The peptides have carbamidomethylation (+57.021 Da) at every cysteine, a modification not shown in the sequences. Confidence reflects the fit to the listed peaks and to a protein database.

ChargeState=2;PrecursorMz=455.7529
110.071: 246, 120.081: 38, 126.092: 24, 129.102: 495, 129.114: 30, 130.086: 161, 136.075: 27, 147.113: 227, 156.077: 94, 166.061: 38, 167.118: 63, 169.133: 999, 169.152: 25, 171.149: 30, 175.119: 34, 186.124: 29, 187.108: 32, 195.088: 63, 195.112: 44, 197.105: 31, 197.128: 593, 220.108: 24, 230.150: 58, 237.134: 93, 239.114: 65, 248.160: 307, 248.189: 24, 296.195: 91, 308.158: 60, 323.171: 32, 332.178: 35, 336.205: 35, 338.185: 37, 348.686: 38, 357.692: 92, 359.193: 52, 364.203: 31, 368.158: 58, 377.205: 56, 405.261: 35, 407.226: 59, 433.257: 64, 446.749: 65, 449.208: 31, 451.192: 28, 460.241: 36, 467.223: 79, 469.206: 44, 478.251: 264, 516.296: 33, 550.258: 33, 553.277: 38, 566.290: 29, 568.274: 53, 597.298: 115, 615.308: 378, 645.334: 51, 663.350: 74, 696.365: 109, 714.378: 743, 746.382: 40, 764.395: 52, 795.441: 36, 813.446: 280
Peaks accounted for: y1 +K at 147.113, y2 +T at 248.160, y3 +E at 377.205, y4 +T at 478.251, y5 +H at 615.308, y5^2+ at 308.158, y6 +V at 714.378, y6^2+ at 357.692, y7 +V at 813.446, y7^2+ at 407.226, b2 +PV at 197.128, b3 +V at 296.195, b4 +H at 433.257, b6 +TE at 663.350, b6^2+ at 332.178, b7 +T at 764.395, y1-H2O at 129.102, y1-NH3 at 130.086, y2-H2O at 230.150, y3-H2O at 359.193, y4-H2O at 460.241, y5-H2O at 597.298, y6-H2O at 696.365, y6-H2O^2+ at 348.686, y7-H2O at 795.441, b5-H2O at 516.296, b6-H2O at 645.334, b6-H2O^2+ at 323.171, b7-H2O at 746.382, a2 at 169.133, a4 at 405.261, p-H2O^2+ at 446.749, internal VH at 237.134, internal HT at 239.114, internal VVH at 336.205, internal VHT at 338.185, internal HTE at 368.158, internal VHTE at 467.223, internal HTET at 469.206, imm H at 110.071
Best match: PVVHTETK, 0.99
PTMs: none | Calculated monoisotopic mass: 909.4920 Da | Explained intensity: 88% | Bonds covered: 7 of 7 | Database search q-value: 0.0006 | Precursor neutral mass: 909.491 Da | Residues the ladder does not order: none

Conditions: The study covers Homo sapiens and Mus musculus. Recorded for this sample: strain: C57BL/6; material: cerebellum; genotype: wild type; extract: whole tissue lysate (8 M urea); method: Orbitrap Exploris 480. The protein sample was treated with trypsin for digestion. Fragmentation = HCD.